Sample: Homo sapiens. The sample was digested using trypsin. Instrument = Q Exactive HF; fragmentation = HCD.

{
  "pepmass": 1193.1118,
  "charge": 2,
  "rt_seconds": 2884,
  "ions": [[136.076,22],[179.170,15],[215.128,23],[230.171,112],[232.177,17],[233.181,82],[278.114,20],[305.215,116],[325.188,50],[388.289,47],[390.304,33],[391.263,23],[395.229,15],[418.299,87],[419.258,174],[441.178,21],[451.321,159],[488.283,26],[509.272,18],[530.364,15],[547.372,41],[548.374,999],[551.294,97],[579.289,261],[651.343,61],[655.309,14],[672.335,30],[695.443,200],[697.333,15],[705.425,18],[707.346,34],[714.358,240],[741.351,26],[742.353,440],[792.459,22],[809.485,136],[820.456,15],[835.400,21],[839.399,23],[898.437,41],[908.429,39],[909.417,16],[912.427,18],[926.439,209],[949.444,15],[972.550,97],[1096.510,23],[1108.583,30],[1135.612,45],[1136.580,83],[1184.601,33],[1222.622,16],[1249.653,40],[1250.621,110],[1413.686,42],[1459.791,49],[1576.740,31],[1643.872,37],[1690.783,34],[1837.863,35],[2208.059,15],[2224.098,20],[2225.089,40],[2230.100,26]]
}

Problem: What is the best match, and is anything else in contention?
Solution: (+304.21)-NC(+57.02)YPSPLNYYNFPK(+304.21)
Reliability: near certain

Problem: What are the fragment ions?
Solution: 136.076 is imm. Y | 278.114 is internal NY | 305.215 is cleaved tag | 325.188 is internal PLN | 391.263 is a1 | 395.229 is internal PSPL | 419.258 is b1 | 441.178 is internal NYY | 451.321 is y1 | 509.272 is internal PSPLN | 530.364 is y2-H2O | 548.374 is y2 | 551.294 is a2 | 579.289 is b2 | 672.335 is internal PSPLNY | 695.443 is y3 | 714.358 is a3 | 742.353 is b3 | 792.459 is y4-NH3 | 809.485 is y4 | 839.399 is b4 | 898.437 is a5 | 908.429 is b5-H2O | 909.417 is b5-NH3 | 926.439 is b5 | 972.550 is y5 | 1108.583 is a7 | 1135.612 is y6 | 1136.580 is b7 | 1184.601 is precursor-NH3++ | 1222.622 is a8 | 1249.653 is y7 | 1250.621 is b8 | 1413.686 is b9 | 1459.791 is y9 | 1576.740 is b10 | 1643.872 is y11 | 1690.783 is b11 | 1837.863 is b12

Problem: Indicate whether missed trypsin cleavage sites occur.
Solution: No.

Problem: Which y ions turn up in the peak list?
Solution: y1, y2, y3, y4, y5, y6, y7, y9 and y11.